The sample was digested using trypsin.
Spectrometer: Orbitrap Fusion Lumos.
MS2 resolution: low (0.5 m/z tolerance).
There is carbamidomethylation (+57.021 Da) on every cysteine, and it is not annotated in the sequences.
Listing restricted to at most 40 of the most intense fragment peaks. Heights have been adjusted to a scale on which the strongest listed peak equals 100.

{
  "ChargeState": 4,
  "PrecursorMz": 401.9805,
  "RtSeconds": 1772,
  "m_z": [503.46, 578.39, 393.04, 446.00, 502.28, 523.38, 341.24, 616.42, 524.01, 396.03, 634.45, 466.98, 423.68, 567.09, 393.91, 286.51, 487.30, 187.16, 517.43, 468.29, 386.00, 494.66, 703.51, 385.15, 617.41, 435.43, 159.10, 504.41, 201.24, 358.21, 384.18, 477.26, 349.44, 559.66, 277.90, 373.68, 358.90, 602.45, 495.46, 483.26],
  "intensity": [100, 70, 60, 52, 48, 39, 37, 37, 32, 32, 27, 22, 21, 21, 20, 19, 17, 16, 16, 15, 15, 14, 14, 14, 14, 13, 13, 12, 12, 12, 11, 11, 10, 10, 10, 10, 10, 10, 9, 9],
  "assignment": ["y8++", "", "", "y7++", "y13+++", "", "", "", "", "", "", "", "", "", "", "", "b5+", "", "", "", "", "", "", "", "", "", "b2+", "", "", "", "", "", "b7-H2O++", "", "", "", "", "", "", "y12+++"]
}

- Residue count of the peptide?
  Number of residues: 14.

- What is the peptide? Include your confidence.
  TGKVTLDYRPVIDK, firm

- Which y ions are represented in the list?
  y7, y8, y12 and y13.

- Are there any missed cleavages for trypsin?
  The count is 1, after K3.